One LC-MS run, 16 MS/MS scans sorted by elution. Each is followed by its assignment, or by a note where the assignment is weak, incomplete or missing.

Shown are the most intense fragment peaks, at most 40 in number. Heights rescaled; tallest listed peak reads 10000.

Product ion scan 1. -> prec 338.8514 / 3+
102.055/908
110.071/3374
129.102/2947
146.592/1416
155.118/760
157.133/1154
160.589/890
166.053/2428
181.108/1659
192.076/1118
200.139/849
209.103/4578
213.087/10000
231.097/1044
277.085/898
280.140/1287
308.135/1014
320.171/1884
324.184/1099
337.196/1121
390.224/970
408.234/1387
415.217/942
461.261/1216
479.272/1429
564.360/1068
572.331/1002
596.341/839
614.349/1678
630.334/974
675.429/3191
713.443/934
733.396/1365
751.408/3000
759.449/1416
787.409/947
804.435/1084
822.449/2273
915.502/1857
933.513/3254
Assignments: no ion series assigned
Likeliest peptide: none found
Precursor neutral mass: 1013.532 Da

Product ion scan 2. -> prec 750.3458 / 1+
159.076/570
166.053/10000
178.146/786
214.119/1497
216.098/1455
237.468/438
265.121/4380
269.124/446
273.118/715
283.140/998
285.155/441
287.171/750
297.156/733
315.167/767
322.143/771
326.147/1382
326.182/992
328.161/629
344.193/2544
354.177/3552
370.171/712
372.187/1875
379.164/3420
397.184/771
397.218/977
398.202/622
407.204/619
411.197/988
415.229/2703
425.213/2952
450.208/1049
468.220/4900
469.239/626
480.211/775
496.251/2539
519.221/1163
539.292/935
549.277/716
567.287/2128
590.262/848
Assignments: 166.05 [y1 +M[Oxidation]] | 265.12 [y2 +V] | 322.14 [y3 +G] | 379.16 [y4 +G] | 480.21 [y5 +T] | 214.12 [b3 +AAA] | 372.19 [b5 +GT] | 315.17 [y4-CH4SO] | 519.22 [y6-H2O] | 590.26 [y7-H2O] | 354.18 [b5-H2O] | 411.20 [b6-H2O] | 468.22 [b7-H2O] | 567.29 [b8-H2O] | 344.19 [a5] | 159.08 [GT internal] | 216.10 [GTG internal] | 273.12 [GTGG internal]
Likeliest peptide: AAAGTGGVM[Oxidation] - 99%
Mass error: +1.0 ppm; Precursor neutral mass: 749.339 Da; Stretches of unproven order: none

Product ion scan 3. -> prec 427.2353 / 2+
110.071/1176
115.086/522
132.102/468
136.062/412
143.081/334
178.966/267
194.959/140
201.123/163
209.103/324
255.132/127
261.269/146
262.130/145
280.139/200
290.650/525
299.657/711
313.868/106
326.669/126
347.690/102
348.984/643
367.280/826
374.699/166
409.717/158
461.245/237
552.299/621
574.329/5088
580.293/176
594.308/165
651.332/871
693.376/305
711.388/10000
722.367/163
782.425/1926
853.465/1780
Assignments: 132.10 [y1 +L] | 574.33 [y5] | 711.39 [y6 +H] | 782.43 [y7 +A] | 143.08 [b2 +AA] | 280.14 [b3 +H] | 651.33 [b6 +SRQ] | 722.37 [b7 +A] | 693.38 [y6-H2O] | 262.13 [b3-H2O] | 115.09 [a2] | 853.47 [p] | 209.10 [AH internal] | 110.07 [imm(H)]
Likeliest peptide: AAHSRQAL - 99%
Mass error: -0.6 ppm; Precursor neutral mass: 852.456 Da; Stretches of unproven order: S4-Q6

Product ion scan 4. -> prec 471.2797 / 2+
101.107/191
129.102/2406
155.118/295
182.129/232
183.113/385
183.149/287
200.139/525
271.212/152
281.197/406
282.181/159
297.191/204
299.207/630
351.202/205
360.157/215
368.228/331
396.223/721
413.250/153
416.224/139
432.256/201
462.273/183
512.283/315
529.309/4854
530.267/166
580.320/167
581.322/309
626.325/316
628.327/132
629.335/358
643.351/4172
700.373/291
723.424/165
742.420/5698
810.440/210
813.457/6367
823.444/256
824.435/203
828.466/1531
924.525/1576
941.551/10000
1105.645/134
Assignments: 432.26 [y4] | 529.31 [y5 +P] | 643.35 [y6 +N] | 742.42 [y7 +V] | 813.46 [y8 +A] | 200.14 [b2 +KA] | 299.21 [b3 +V] | 413.25 [b4 +N] | 723.42 [b7 +PGR] | 512.28 [y5-NH3] | 626.33 [y6-NH3] | 182.13 [b2-H2O] | 183.11 [b2-NH3] | 281.20 [b3-H2O] | 282.18 [b3-NH3] | 396.22 [b4-NH3] | 101.11 [a1] | 271.21 [a3] | 462.27 [p-H2O++] | 941.55 [p]
Likeliest peptide: KAVNPGRSL - 99%
Mass error: -0.6 ppm; Precursor neutral mass: 940.545 Da; Stretches of unproven order: G6-R7, S8-L9

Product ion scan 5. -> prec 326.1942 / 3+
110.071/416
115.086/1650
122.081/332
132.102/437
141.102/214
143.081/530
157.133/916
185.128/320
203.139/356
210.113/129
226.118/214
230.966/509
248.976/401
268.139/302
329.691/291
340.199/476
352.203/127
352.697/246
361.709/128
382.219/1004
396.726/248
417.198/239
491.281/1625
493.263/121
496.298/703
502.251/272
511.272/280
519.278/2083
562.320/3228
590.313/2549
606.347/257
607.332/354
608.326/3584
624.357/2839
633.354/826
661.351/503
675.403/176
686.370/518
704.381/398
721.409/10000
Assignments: 132.10 [y1 +L] | 203.14 [y2 +A] | 340.20 [y3 +H] | 496.30 [y4 +R] | 624.36 [y5 +Q] | 721.41 [y6 +P] | 396.73 [y7++ +A] | 185.13 [b2 +LA] | 607.33 [y5-NH3] | 704.38 [y6-NH3] | 352.70 [y6-NH3++] | 157.13 [a2] | 115.09 [AA-CO internal] | 143.08 [AA internal] | 226.12 [PQ internal] | 382.22 [PQR internal] | 493.26 [QRHA internal] | 519.28 [PQRH internal] | 590.31 [PQRHA internal] | 110.07 [imm(H)]
Likeliest peptide: LAAPQRHAL - 99%
Mass error: -0.6 ppm; Precursor neutral mass: 975.561 Da; Stretches of unproven order: L1-A2

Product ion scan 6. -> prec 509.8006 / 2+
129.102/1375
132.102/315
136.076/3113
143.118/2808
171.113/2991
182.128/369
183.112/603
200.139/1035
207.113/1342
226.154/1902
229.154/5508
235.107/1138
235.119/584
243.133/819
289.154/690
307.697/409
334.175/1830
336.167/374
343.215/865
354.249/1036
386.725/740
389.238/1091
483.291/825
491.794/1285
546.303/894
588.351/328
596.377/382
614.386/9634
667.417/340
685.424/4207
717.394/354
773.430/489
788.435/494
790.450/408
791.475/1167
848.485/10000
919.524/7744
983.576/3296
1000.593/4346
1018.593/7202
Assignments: 132.10 [y1 +L] | 389.24 [y3 +KE] | 614.39 [y5 +PK] | 307.70 [y5++] | 685.42 [y6 +A] | 343.22 [y6++] | 848.49 [y7 +Y] | 919.52 [y8 +A] | 171.11 [b2 +VA] | 334.18 [b3 +Y] | 243.13 [y2-H2O] | 596.38 [y5-H2O] | 667.42 [y6-H2O] | 143.12 [a2] | 1018.59 [p] | 207.11 [AY-CO internal] | 226.15 [PK internal] | 235.11 [AY internal] | 354.25 [PKK internal] | 483.29 [PKKE internal] | 136.08 [imm(Y)]
Likeliest peptide: VAYAPKKEL - 99%
Mass error: +0.8 ppm; Precursor neutral mass: 1017.587 Da; Stretches of unproven order: P5-K6, K7-E8

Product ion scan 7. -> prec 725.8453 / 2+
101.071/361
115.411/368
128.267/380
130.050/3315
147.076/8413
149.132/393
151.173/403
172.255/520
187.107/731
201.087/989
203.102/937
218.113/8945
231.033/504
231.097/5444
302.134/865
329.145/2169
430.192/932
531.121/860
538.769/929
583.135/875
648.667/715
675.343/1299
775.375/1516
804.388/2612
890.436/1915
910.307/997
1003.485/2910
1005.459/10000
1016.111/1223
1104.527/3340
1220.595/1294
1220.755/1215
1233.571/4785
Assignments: 147.08 [y1 +Q] | 218.11 [y2 +A] | 1220.60 [y11] | 231.10 [b2 +TE] | 302.13 [b3 +A] | 430.19 [b4 +Q] | 890.44 [b8] | 1005.46 [b9 +D] | 1104.53 [b10 +V] | 1233.57 [b11 +E] | 130.05 [y1-NH3] | 201.09 [y2-NH3] | 329.15 [y3-H2O] | 1003.49 [y9-H2O] | 203.10 [a2] | 101.07 [imm(Q)]
Likeliest peptide: TEAQKGFQDVEAQ - 99%
Mass error: +1.7 ppm; Precursor neutral mass: 1449.676 Da; Stretches of unproven order: T1-E2, K5-Q8

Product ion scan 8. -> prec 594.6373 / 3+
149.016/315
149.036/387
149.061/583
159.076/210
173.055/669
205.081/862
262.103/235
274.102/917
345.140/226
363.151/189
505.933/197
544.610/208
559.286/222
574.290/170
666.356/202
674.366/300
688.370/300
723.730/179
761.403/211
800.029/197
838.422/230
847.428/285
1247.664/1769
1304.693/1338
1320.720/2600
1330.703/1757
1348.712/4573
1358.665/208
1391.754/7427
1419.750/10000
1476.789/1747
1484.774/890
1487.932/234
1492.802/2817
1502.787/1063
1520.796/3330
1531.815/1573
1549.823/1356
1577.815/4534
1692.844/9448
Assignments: 205.08 [y2 +DA] | 262.10 [y3 +G] | 363.15 [y4 +T] | 1247.66 [b11] | 1348.71 [b12 +T] | 1419.75 [b13 +A] | 1520.80 [b14 +T] | 1577.82 [b15 +G] | 1692.84 [b16 +D] | 345.14 [y4-H2O] | 1330.70 [b12-H2O] | 1502.79 [b14-H2O] | 1320.72 [a12] | 1391.75 [a13] | 1492.80 [a14] | 1549.82 [a15] | 159.08 [GT internal] | 173.06 [GD internal] | 274.10 [TGD internal]
Likeliest peptide: VIRNIRYMSGGTATGDA - 90%
Mass error: +0.6 ppm; Precursor neutral mass: 1780.890 Da; Stretches of unproven order: V1-G11

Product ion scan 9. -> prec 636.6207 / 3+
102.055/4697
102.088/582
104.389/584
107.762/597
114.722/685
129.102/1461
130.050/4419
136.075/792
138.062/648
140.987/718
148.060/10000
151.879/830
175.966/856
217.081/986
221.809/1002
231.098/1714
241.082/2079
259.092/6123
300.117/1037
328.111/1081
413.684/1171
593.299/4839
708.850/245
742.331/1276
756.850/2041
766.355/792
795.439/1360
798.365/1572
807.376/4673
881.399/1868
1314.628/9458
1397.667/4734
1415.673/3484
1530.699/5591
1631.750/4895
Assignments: 148.06 [y1 +E] | 795.44 [b7] | 593.30 [b10++ +FQD] | 1314.63 [b11 +E] | 1415.67 [b12 +T] | 1530.70 [b13 +D] | 1631.75 [b14 +T] | 130.05 [y1-H2O] | 259.09 [y2-H2O] | 1397.67 [b12-H2O] | 756.85 [b13-H2O++] | 807.38 [b14-H2O++] | 217.08 [TD internal] | 231.10 [ET internal] | 102.06 [imm(E)]
Likeliest peptide: KSLLSHEFQDETDTEE - 90%
Mass error: -1.6 ppm; Precursor neutral mass: 1906.840 Da; Stretches of unproven order: K1-E7, F8-D10

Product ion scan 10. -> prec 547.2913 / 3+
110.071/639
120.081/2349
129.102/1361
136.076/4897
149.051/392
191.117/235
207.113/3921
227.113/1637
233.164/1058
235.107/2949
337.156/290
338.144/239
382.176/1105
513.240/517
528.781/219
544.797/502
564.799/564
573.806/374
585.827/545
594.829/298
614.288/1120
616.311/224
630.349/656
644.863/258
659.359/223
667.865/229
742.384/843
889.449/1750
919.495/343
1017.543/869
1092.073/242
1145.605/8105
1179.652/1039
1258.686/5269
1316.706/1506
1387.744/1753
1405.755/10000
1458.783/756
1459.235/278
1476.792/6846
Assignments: 227.11 [y2 +HA] | 513.24 [y5 +SAQ] | 614.29 [y6 +T] | 742.38 [y7 +K] | 889.45 [y8 +F] | 1017.54 [y9 +K] | 544.80 [y10++ +A] | 1145.61 [y11 +G] | 1258.69 [y12 +L] | 1405.76 [y13 +F] | 1476.79 [y14 +A] | 235.11 [b2 +YA] | 382.18 [b3 +F] | 338.14 [y3-NH3] | 1387.74 [y13-H2O] | 1458.78 [y14-H2O] | 207.11 [a2] | 110.07 [imm(H)] | 120.08 [imm(F)] | 136.08 [imm(Y)]
Likeliest peptide: YAFLGAKFKTSAQHA - 99%
Mass error: +0.1 ppm; Precursor neutral mass: 1638.852 Da; Stretches of unproven order: S11-Q13, H14-A15

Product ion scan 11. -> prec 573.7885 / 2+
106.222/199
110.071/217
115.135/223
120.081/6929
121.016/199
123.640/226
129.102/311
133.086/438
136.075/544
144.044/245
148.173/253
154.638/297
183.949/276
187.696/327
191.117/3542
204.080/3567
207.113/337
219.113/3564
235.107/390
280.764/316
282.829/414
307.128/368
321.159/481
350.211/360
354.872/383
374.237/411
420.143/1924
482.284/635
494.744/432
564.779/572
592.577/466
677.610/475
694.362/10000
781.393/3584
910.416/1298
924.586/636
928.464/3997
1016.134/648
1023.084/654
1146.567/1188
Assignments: 482.28 [y4] | 694.36 [y6 +PD] | 781.39 [y7 +S] | 928.46 [y8 +F] | 219.11 [b2 +FA] | 191.12 [a2] | 564.78 [p-H2O++] | 1146.57 [p] | 207.11 [FS-CO internal] | 235.11 [FS internal] | 110.07 [imm(H)] | 120.08 [imm(F)]
Likeliest peptide: FAFSPDGRHL - 90%
Mass error: +0.6 ppm; Precursor neutral mass: 1145.562 Da; Stretches of unproven order: F1-A2, P5-D6, G7-L10

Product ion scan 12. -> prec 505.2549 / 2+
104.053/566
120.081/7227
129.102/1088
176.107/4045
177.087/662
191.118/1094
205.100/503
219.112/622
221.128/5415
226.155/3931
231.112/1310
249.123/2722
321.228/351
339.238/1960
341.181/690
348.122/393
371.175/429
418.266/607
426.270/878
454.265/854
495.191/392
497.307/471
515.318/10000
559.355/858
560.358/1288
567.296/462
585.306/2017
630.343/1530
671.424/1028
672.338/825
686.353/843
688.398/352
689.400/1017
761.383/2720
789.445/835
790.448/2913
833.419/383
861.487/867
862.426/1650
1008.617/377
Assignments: 177.09 [y2 +SA] | 418.27 [y4 +KL] | 515.32 [y5 +P] | 630.34 [y6 +D] | 761.38 [y7 +M] | 862.43 [y8 +T] | 249.12 [b2 +FT] | 495.19 [b4 +MD] | 833.42 [b7 +PKL] | 497.31 [y5-H2O] | 231.11 [b2-H2O] | 221.13 [a2] | 226.16 [PK internal] | 339.24 [PKL internal] | 341.18 [DPK internal] | 348.12 [TMD internal] | 426.27 [PKLS internal] | 454.27 [DPKL internal] | 104.05 [imm(M)] | 120.08 [imm(F)]
Likeliest peptide: FTMDPKLSA - 99%
Mass error: +0.2 ppm; Precursor neutral mass: 1008.495 Da; Stretches of unproven order: K6-L7, S8-A9

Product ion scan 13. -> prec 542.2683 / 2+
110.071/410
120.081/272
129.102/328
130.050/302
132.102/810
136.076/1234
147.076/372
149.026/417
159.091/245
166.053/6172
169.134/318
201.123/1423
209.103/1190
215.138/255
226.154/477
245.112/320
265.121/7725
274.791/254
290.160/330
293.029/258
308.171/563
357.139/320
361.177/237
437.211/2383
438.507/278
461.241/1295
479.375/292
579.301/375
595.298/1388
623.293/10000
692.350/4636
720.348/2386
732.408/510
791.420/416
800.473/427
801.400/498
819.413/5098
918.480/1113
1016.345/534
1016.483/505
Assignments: 166.05 [y1 +M[Oxidation]] | 265.12 [y2 +V] | 461.24 [y4 +PV] | 209.10 [b2 +HA] | 308.17 [b3 +V] | 437.21 [b4 +E] | 623.29 [b5 +W] | 720.35 [b6 +P] | 819.41 [b7 +V] | 918.48 [b8 +V] | 201.12 [y2-CH4SO] | 290.16 [b3-H2O] | 801.40 [b7-H2O] | 595.30 [a5] | 692.35 [a6] | 791.42 [a7] | 110.07 [imm(H)] | 159.09 [imm(W)]
Likeliest peptide: HAVEWPVVM[Oxidation] - 99%
Mass error: +0.1 ppm; Precursor neutral mass: 1082.522 Da; Stretches of unproven order: H1-A2

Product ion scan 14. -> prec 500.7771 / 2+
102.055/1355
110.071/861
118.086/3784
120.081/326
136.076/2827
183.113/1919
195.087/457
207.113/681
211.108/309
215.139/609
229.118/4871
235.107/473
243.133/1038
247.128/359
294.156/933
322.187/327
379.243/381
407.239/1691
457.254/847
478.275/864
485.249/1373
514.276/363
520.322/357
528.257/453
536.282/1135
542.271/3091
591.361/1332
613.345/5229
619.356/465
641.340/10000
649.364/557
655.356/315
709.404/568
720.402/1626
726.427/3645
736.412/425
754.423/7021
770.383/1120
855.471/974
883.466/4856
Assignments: 118.09 [y1 +V] | 247.13 [y2 +E] | 235.11 [b2 +YA] | 485.25 [b4 +IH] | 542.27 [b5 +G] | 641.34 [b6 +V] | 754.42 [b7 +L] | 883.47 [b8 +E] | 229.12 [y2-H2O] | 736.41 [b7-H2O] | 207.11 [a2] | 457.25 [a4] | 514.28 [a5] | 613.35 [a6] | 726.43 [a7] | 855.47 [a8] | 195.09 [HG internal] | 215.14 [LE-CO internal] | 243.13 [LE internal] | 294.16 [HGV internal] | 322.19 [AIH internal] | 407.24 [IHGV internal] | 102.06 [imm(E)] | 110.07 [imm(H)] | 136.08 [imm(Y)]
Likeliest peptide: YAIHGVLEV - 99%
Mass error: +0.7 ppm; Precursor neutral mass: 999.540 Da; Stretches of unproven order: Y1-A2, I3-H4

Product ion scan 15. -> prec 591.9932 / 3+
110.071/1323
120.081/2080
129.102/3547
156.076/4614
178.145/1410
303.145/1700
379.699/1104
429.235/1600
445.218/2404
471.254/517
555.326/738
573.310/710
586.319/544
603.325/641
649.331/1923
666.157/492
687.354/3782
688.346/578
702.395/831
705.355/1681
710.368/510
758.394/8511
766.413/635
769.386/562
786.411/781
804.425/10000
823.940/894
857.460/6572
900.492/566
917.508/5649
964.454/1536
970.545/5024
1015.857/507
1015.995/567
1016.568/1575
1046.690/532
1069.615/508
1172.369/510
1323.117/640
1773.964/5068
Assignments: 156.08 [y1 +H] | 303.15 [y2 +F] | 445.22 [y4 +AA] | 573.31 [y5 +K] | 687.35 [y6 +N] | 758.39 [y7 +A] | 379.70 [y7++] | 857.46 [y8 +V] | 429.24 [y8++] | 970.55 [y9 +I] | 1069.62 [y10 +V] | 766.41 [y14++] | 471.25 [b4] | 705.36 [b6 +FS] | 804.43 [b7 +V] | 917.51 [b8 +I] | 1016.57 [b9 +V] | 786.41 [b7-H2O] | 900.49 [b8-NH3] | 586.32 [p-NH3+++] | 1773.96 [p] | 110.07 [imm(H)] | 120.08 [imm(F)]
Likeliest peptide: KNLDFSVIVANKAAFH - 99%
Mass error: +0.2 ppm; Precursor neutral mass: 1772.958 Da; Stretches of unproven order: K1-N2, L3-D4, F5-S6

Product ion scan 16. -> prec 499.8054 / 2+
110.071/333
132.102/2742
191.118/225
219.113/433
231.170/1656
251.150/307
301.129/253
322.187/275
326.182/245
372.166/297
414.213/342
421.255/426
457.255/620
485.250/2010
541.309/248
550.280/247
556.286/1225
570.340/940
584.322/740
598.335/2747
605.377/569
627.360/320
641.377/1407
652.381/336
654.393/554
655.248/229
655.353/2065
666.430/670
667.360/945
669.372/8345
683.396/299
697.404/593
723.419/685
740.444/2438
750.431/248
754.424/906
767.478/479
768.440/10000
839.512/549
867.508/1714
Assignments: 132.10 [y1 +L] | 231.17 [y2 +V] | 485.25 [b4] | 598.34 [b5 +L] | 669.37 [b6 +A] | 768.44 [b7 +V] | 867.51 [b8 +V] | 326.18 [b6-H2O++] | 750.43 [b7-H2O] | 457.26 [a4] | 570.34 [a5] | 641.38 [a6] | 740.44 [a7] | 839.51 [a8] | 251.15 [HL internal] | 301.13 [YH internal] | 322.19 [HLA internal] | 372.17 [AYH internal] | 414.21 [YHL internal] | 421.26 [HLAV internal] | 110.07 [imm(H)]
Likeliest peptide: LAYHLAVVL - 98%
Mass error: +0.2 ppm; Precursor neutral mass: 997.596 Da; Stretches of unproven order: L1-H4

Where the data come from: Organism: Homo sapiens. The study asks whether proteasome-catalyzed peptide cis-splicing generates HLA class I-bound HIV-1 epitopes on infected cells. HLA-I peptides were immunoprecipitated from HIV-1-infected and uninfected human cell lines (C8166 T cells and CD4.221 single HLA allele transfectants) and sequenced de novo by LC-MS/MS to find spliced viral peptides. Cells lysed, HLA-I complexes immunoprecipitated with W6/32, peptides acid-eluted, RP-HPLC fractionated (odd/even pools without beta2-microglobulin), label-free LC-MS/MS on Orbitrap Fusion Lumos with de novo sequencing. Recorded for this sample: strain: CD4.221 HLA-C*03:03 transfectant; material: B cell line cells; treatment: HIV-1 NL4-3 infection; extract: HLA class I-bound peptides (W6/32 immunoprecipitation). Peptides analyzed as is, no protease digest. For these measurements the instrument was Orbitrap Fusion Lumos.